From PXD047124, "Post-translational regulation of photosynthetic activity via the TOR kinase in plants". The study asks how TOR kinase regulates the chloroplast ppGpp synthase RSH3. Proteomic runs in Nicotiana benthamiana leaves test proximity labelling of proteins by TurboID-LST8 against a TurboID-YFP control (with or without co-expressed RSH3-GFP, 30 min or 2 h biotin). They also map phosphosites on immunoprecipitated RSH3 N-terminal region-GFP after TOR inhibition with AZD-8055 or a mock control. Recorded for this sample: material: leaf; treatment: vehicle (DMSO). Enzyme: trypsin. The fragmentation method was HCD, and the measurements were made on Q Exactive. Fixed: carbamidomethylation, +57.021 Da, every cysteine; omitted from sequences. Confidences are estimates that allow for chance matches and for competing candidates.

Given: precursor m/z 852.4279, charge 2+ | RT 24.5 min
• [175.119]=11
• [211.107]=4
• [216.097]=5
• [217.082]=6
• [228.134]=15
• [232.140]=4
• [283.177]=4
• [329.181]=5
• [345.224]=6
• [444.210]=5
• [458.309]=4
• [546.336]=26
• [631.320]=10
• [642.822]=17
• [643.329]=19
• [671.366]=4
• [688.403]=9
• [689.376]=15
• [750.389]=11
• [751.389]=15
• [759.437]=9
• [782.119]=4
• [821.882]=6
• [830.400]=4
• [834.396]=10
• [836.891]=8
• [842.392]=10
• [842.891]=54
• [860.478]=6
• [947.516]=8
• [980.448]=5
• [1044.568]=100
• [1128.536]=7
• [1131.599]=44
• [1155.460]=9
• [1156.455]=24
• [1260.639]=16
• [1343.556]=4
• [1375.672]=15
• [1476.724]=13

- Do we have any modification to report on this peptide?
  Nope.

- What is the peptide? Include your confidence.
  LNTDESPSTATELGIR
Certainty: 99%
Competing matches: none found

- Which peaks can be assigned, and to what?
  175.119 -> y1, 211.107 -> b2-NH3, 216.097 -> NT internal, 217.082 -> TD internal, 228.134 -> b2, 329.181 -> b3, 345.224 -> y3, 444.210 -> b4, 458.309 -> y4, 671.366 -> y6-NH3, 688.403 -> y6, 759.437 -> y7, 860.478 -> y8, 947.516 -> y9, 1044.568 -> y10, 1131.599 -> y11, 1260.639 -> y12, 1375.672 -> y13, 1476.724 -> y14

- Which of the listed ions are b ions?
  b2, b3 and b4.

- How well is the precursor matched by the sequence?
  The deviation from the calculated m/z of 852.4260 is +2.3 ppm.

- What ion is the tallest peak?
  The peak at m/z 1044.568 comes from y10, that is, the last 10 residues (PSTATELGIR), charge 1+.

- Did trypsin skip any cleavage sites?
  None.